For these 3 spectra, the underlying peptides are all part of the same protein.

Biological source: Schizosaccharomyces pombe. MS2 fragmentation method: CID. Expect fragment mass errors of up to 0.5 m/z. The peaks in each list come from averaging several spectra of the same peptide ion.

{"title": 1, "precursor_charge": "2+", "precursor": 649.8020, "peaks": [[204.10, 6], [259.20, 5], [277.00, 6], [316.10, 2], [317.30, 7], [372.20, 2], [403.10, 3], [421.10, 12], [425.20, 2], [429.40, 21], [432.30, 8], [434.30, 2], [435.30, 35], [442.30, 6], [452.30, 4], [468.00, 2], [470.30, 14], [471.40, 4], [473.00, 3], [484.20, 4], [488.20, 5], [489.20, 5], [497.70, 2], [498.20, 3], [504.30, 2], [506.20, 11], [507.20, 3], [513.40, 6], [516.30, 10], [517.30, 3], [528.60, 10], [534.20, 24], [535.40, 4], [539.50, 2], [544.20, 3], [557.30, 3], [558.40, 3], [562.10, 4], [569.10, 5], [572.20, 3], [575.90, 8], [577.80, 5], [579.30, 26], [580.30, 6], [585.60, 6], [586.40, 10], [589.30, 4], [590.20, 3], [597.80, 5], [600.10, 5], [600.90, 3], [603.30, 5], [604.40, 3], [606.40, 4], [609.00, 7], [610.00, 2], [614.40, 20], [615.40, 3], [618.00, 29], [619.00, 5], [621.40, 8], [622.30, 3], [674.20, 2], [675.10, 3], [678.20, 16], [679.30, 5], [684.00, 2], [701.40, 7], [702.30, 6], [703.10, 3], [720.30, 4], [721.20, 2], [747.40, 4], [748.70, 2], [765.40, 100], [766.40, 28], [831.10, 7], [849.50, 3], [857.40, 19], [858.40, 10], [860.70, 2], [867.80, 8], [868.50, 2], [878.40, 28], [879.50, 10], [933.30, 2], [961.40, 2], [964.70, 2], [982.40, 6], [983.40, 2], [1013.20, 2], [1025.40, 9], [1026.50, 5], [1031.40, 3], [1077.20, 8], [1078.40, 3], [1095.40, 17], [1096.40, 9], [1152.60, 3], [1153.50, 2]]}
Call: SGEM(ox)ISVM(ox)DIGK [very high, 99%]
Annotation:
ion	m/z
y2	204.10
y3	317.30
b4-H2O	403.10
b4	421.10
y4	432.30
a5	506.20
b5-H2O	516.30
b5-H2O isotope	517.30
b5	534.20
y5	579.30
y5 isotope	580.30
b6-H2O	603.30
y6	678.20
y6 isotope	679.30
b7	720.30
b7 isotope	721.20
y7-H2O	747.40
y7	765.40
y7 isotope	766.40
y8	878.40
y8 isotope	879.50
b9	982.40
b9 isotope	983.40
y9	1025.40
y9 isotope	1026.50
b10	1095.40
b10 isotope	1096.40
b11	1152.60
b11 isotope	1153.50

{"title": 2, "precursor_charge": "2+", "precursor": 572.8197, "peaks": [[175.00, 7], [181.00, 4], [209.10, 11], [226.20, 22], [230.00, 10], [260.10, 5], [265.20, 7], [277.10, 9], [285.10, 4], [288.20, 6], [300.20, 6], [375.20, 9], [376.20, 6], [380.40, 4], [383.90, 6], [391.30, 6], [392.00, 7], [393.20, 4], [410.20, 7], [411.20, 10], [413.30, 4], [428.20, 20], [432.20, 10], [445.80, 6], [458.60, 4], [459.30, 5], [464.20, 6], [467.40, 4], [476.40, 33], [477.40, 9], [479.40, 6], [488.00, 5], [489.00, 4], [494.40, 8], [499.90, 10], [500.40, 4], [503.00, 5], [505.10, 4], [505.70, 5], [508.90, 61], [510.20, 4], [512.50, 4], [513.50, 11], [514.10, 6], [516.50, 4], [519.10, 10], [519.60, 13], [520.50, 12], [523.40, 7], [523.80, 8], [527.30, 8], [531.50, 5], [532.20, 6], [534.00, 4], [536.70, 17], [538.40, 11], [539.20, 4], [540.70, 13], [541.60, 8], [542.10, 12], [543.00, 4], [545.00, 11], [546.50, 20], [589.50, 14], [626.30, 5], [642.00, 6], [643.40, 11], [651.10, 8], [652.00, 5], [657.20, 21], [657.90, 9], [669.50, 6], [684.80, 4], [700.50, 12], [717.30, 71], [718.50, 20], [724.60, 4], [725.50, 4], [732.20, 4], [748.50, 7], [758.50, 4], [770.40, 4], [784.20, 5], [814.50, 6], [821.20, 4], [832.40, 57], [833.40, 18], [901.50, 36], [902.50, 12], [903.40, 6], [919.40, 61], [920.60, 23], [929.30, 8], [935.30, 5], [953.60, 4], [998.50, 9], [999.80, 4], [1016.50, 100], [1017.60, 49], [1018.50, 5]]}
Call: KPSDQLTSLR [very high, 99%]
Annotation:
ion	m/z
y1	175.00
b2-NH3	209.10
b2	226.20
a3	285.10
y2	288.20
y3	375.20
b4-H2O	410.20
b4-NH3	411.20
b4	428.20
y4-NH3	459.30
y4	476.40
y4 isotope	477.40
y9++	508.90
y5	589.50
y6	717.30
b7	770.40
y7-H2O	814.50
y7	832.40
y7 isotope	833.40
y8	919.40
y8 isotope	920.60
y9-H2O	998.50
y9	1016.50
y9 isotope	1017.60

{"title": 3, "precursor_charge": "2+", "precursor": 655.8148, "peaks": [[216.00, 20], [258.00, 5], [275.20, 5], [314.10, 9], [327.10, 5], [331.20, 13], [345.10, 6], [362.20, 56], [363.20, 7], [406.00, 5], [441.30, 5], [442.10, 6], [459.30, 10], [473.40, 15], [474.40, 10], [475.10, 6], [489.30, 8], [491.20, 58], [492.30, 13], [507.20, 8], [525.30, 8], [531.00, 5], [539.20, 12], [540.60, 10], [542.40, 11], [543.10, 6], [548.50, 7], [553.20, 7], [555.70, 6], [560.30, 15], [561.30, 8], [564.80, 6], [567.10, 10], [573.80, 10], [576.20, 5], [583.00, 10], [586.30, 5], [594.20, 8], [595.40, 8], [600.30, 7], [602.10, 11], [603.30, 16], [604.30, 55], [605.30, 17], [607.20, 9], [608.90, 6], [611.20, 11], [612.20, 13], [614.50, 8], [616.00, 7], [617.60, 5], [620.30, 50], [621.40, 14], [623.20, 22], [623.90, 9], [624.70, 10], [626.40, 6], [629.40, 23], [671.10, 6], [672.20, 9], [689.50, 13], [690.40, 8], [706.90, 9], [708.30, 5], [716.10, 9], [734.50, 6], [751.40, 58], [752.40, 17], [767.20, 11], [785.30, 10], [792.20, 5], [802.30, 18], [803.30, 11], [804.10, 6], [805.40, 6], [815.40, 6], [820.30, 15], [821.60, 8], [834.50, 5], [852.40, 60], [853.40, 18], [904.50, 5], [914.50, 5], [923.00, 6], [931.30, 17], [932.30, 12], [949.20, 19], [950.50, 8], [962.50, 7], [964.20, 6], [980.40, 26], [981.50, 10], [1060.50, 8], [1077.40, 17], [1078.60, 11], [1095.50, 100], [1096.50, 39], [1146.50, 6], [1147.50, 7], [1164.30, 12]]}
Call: SQDQTFLESQK [very high, 99%]
Annotation:
ion	m/z
b2	216.00
y2	275.20
b3-NH3	314.10
b3	331.20
y3-NH3	345.10
y3	362.20
y3 isotope	363.20
b4-NH3	442.10
y4	491.20
y4 isotope	492.30
b5-NH3	543.10
b5	560.30
y5-H2O	586.30
y5	604.30
y5 isotope	605.30
y6	751.40
y6 isotope	752.40
b7-H2O	802.30
b7	820.30
y7	852.40
y7 isotope	853.40
b8-H2O	931.30
b8-H2O isotope	932.30
y8-H2O	962.50
y8	980.40
y8 isotope	981.50
y9	1095.50
y9 isotope	1096.50
b10-H2O	1146.50
b10-NH3	1147.50

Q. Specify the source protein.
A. L-2-aminoadipate reductase (lys1, P40976).

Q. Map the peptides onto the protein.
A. KPSDQLTSLR (196-205), SQDQTFLESQK (622-632), SGEMISVMDIGK (957-968).

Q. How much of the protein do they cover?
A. Coverage 2% (33/1419 residues).